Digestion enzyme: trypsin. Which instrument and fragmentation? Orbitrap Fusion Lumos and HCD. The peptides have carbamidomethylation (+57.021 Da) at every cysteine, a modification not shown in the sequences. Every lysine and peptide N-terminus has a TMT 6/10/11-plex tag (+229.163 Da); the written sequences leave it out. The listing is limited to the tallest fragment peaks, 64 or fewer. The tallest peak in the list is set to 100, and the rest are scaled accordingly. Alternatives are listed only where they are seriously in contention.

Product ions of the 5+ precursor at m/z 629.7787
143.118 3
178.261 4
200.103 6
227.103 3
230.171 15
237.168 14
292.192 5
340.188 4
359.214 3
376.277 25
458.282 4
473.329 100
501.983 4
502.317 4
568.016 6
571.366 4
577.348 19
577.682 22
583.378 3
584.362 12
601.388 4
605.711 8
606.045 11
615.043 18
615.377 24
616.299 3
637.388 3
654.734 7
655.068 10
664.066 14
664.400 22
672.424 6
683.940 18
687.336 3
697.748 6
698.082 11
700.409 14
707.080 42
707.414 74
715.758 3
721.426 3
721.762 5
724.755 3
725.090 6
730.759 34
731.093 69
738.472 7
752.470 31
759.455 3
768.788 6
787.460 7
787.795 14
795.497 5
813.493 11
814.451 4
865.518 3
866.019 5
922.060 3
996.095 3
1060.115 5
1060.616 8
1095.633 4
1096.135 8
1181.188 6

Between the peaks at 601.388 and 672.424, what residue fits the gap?
For a gap of 71.036, the match is alanine (A), with residue mass 71.037.

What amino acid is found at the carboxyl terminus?
Lysine, written K.

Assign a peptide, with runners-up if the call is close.
EVIELPVKHPELFEALGIAQPK
How sure: 99%

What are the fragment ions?
376.277 -> y1, 473.329 -> y2, 237.168 -> y2^2, 601.388 -> y3, 672.424 -> y4, 359.214 -> b1, 458.282 -> b2, 571.366 -> b3, 700.409 -> b4, 813.493 -> b5, 683.940 -> b8^2, 752.470 -> b9^2, 501.983 -> b9^3, 865.518 -> b11^2, 577.348 -> b11^3, 922.060 -> b12^2, 615.043 -> b12^3, 664.066 -> b13^3, 1060.115 -> b14^2, 707.080 -> b14^3, 1095.633 -> b15^2, 730.759 -> b15^3, 787.460 -> b17^3, 583.378 -> y3-H2O, 584.362 -> y3-NH3, 200.103 -> internal-AQ, 227.103 -> internal-PE, 340.188 -> internal-ELP, 616.299 -> internal-PELFE, 687.336 -> internal-PELFEA, 230.171 -> whole tag, 502.317 -> b9^3 isotope, 577.682 -> b11^3 isotope, 615.377 -> b12^3 isotope, 664.400 -> b13^3 isotope, 707.414 -> b14^3 isotope, 731.093 -> b15^3 isotope, 787.795 -> b17^3 isotope, 866.019 -> b11^2 isotope, 1060.616 -> b14^2 isotope, 1096.135 -> b15^2 isotope

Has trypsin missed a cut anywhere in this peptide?
The sequence shows 1: after K8.

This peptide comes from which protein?
26S protease regulatory subunit 8 (I79_008315, G3HCU8), residues 180 to 201; the same sequence is also encoded elsewhere (other genes: 1).

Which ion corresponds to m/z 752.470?
m/z 752.470 is b9^2: the first 9 residues (EVIELPVKH), charge 2+.